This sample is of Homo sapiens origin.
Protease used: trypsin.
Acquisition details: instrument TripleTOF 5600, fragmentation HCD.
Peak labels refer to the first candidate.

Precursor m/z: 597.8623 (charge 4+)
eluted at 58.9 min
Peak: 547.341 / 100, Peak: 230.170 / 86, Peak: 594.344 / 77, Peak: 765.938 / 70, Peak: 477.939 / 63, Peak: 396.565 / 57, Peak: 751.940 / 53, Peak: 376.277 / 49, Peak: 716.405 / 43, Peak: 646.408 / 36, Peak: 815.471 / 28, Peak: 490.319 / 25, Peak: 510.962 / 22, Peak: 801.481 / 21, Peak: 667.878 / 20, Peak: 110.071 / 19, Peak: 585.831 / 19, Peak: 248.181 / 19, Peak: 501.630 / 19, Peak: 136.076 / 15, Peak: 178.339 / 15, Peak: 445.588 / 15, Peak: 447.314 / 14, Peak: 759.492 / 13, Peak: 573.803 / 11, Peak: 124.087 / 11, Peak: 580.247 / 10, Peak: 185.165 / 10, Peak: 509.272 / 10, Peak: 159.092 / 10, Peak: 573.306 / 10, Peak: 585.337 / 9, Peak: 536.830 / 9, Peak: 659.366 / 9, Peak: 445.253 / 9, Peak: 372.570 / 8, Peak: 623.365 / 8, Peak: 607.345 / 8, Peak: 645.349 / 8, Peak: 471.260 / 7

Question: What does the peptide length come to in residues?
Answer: 15 amino acid residues.

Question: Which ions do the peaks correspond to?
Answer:
cleaved tag 230.170
y1+ 376.277
b6+++ 396.565
b7+++ 445.588
b8+++ 477.939
y2+ 490.319
b9+++ 510.962
b5++ 536.830
y3+ 547.341
b6-H2O++ 585.337
b6-NH3++ 585.831
b6++ 594.344
y4+ 646.408
b7-NH3++ 659.366
b7++ 667.878
b8++ 716.405
y5+ 759.492
b9++ 765.938
b10++ 815.471

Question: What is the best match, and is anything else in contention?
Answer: (+229.16)-VK(+229.16)DRDDFPVVLVGNK(+229.16)
P(correct): 99%

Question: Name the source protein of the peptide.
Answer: Ras-related protein R-Ras (RRAS, P10301), residues 129 to 143.

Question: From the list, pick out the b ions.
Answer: b5, b6, b7, b8, b9 and b10.

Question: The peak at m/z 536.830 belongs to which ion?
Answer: The signal at m/z 536.830 corresponds to b5++, namely the first 5 residues (VKDRD), charge 2+.